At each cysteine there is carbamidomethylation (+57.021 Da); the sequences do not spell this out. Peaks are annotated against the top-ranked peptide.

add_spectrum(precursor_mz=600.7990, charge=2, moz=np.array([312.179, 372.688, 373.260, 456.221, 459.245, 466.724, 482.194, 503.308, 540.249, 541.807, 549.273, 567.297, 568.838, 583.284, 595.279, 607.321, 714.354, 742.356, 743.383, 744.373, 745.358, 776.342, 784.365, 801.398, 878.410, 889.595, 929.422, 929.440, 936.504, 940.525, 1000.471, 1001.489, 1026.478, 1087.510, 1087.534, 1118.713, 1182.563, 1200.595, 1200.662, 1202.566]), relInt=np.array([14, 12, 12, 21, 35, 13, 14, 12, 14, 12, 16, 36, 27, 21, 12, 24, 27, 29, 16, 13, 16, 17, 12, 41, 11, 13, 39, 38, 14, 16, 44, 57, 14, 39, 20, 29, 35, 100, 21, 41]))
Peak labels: 312.179 = y2 +HR, 459.245 = y3 +F, 743.383 = y5 +HF, 929.440 = y7 +EG, 1000.471 = y8 +A, 1087.510 = y9 +S, 595.279 = b6, 742.356 = b7 +F, 1026.478 = b9 +FH, 456.221 = y7-H2O++, 714.354 = a7, 1200.595 = parent
Shortlist:
1. LSAEGHFFHR, probability 99%
Modified residues: none; Calculated monoisotopic mass: 1199.5836 Da; Cleavages seen: 8 of 9; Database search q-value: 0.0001; Source protein: [F-actin]-monooxygenase MICAL2 (MICAL2, O94851); Residues: 1015-1024; Measured neutral mass: 1199.583 Da; Order not fixed by the main ion series: E4-G5

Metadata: The sample comes from Homo sapiens. The study examines how metabolic syndrome relates to restenosis after stenting in peripheral arterial disease, profiling the proteome and lysine 2-hydroxyisobutyrylation (Khib) in human femoral artery tissue. Whole-proteome and Khib-modified peptide analyses were performed on restenotic vessels from patients with and without metabolic syndrome. Digestion protease: trypsin. The mass spectrometer used for acquisition was timsTOF Pro. Note that fragments of known charge are reported as if singly charged.